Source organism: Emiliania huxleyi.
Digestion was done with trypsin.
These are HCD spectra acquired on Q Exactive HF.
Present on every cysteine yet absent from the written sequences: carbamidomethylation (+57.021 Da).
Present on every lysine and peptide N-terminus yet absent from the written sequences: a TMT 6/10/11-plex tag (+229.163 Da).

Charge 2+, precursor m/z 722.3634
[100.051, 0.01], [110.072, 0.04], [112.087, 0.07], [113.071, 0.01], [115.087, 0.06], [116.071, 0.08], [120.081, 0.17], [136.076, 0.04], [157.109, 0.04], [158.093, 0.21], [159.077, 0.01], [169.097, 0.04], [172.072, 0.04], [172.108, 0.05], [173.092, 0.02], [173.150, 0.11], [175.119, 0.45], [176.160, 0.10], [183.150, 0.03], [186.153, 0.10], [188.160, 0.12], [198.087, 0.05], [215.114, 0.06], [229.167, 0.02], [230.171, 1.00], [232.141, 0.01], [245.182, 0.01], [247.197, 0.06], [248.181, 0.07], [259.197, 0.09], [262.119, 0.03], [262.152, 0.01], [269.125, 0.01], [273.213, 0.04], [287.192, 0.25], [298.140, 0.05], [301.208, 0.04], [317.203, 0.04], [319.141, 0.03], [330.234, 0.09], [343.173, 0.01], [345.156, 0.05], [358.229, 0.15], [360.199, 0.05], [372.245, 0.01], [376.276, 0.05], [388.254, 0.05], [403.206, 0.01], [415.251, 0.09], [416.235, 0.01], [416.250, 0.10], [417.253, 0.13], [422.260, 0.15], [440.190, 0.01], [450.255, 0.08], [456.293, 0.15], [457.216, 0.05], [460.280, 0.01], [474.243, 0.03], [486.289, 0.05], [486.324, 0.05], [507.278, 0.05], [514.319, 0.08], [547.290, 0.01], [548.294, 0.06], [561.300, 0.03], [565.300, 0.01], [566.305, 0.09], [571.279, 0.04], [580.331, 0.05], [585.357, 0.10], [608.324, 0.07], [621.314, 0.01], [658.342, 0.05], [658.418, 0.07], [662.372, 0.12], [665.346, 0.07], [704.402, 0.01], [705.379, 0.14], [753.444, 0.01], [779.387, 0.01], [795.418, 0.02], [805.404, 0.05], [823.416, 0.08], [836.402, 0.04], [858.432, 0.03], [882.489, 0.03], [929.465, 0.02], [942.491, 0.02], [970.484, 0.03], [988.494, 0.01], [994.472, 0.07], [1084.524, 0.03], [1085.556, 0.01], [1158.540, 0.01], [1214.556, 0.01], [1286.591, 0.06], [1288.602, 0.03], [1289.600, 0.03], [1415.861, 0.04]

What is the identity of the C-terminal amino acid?
Arginine, symbol R.

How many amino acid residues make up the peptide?
13 residues in total.

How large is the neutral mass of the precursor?
By the relation M = (m/z − 1.00728) × 2, M is 1442.712 Da.

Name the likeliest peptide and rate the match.
GYGTGGTFNGAGR - 0.99

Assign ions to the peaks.
ion	m/z
imm. R-17	112.09
imm. F	120.08
imm. Y	136.08
y1-18	157.11
y1-17	158.09
y1	175.12
y2-17	215.11
intact tag	230.17
y2	232.14
a1	259.20
b1	287.19
internal FNG	319.14
y4-17	343.17
y4	360.20
a2	422.26
b2	450.26
y5-17	457.22
y5	474.24
b3	507.28
a4	580.33
b4	608.32
y6	621.31
b5	665.35
y8	779.39
a7	795.42
b7-18	805.40
b7	823.42
y9	836.40
a8	942.49
b8	970.48
y11	994.47
b9	1084.52

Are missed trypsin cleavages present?
The peptide contains none.